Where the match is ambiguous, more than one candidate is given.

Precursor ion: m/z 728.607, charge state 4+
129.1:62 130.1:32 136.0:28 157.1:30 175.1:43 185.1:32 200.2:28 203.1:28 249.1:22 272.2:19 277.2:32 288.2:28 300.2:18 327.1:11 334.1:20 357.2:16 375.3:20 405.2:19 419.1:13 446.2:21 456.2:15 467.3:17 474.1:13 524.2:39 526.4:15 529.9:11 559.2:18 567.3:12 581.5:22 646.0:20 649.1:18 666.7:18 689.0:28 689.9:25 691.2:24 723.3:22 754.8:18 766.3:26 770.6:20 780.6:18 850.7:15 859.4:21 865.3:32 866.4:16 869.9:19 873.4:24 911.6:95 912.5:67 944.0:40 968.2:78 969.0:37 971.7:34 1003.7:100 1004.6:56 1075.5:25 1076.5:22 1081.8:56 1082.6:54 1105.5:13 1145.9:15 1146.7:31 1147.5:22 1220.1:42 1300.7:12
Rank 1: TTDGVFEGVAIGGDRYPASTFMDHVLR
Confidence: 99%
Lower-ranked matches: -
Mods: none
Chemical formula: C128H195N35O41S
Theoretical neutral mass: 2910.3970 Da
Intensity explained: 41%
Bonds covered: 12 of 26
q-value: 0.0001
Protein match: ATP-citrate synthase (acly.L, A0A8J0TTH1)
Protein's organism: Xenopus laevis
Precursor neutral mass: 2910.399 Da
Stretches of unproven order: D3-G4, G8-V9, G12-A18, S19-D23, H24-V25
Identified fragments: 175.1 [y1], 288.2 [y2], 524.2 [y4], 1105.5 [y9], 911.6 [y16²⁺], 968.2 [y17²⁺], 646.0 [y17³⁺], 1003.7 [y18²⁺], 1081.8 [y20²⁺], 1145.9 [y21²⁺], 1220.1 [y22²⁺], 203.1 [b2], 375.3 [b4], 474.1 [b5], 157.1 [y1-H2O], 185.1 [b2-H2O], 300.2 [b3-H2O], 357.2 [b4-H2O], 456.2 [b5-H2O], 446.2 [a5], 136.0 [imm. Y]

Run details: Biological source: Xenopus laevis. The sample: material: egg extract; extract: biotinylated H3.3 N-terminal tail peptide pull-down, streptavidin beads. Proteins were subjected to digestion with trypsin. Precursors were fragmented using HCD; instrument: Orbitrap Fusion. Expect fragment mass errors of up to 0.5 m/z.